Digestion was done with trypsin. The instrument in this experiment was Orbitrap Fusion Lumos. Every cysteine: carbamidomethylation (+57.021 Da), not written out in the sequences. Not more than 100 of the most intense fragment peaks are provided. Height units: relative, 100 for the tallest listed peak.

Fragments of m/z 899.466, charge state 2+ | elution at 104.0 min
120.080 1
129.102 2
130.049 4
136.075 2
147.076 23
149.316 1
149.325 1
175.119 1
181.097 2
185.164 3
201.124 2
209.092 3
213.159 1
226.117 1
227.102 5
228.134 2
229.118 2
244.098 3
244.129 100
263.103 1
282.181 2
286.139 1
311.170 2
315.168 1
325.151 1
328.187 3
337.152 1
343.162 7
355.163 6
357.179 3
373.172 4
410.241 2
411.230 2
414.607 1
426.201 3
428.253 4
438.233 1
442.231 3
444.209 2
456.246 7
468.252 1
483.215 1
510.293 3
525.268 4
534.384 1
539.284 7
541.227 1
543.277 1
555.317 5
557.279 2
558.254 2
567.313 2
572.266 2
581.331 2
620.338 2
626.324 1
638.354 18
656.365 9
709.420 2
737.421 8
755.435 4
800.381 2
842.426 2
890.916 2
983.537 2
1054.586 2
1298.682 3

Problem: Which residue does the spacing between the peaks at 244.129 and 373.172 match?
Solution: The difference is 129.043, which corresponds to glutamate (E), residue mass 129.043.

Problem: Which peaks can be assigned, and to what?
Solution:
| m/z | ion |
|---|---|
| 147.08 | y1 +Q |
| 244.13 | y2 +P |
| 373.17 | y3 +E |
| 213.16 | b2 +VL |
| 328.19 | b3 +D |
| 456.25 | b5 +GA |
| 555.32 | b6 +V |
| 656.37 | b7 +T |
| 755.44 | b8 +V |
| 983.54 | b10 +LD |
| 1054.59 | b11 +A |
| 130.05 | y1-NH3 |
| 226.12 | y2-H2O |
| 227.10 | y2-NH3 |
| 355.16 | y3-H2O |
| 438.23 | b5-H2O |
| 638.35 | b7-H2O |
| 737.42 | b8-H2O |
| 185.16 | a2 |
| 428.25 | a5 |
| 201.12 | internal VT |
| 228.13 | internal GAV |
| 229.12 | internal LD |
| 286.14 | internal LDG |
| 343.16 | internal DGAV |
| 357.18 | internal LDGA |

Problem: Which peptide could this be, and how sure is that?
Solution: VLDGAVTVLDAQSGVEPQ
Reliability: almost certain

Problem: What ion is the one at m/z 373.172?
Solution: The peak at m/z 373.172 is y3: the last 3 residues (EPQ), charge 1+.

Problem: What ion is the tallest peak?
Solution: The signal at m/z 244.129 is annotated y2: the last 2 residues (PQ), charge 1+.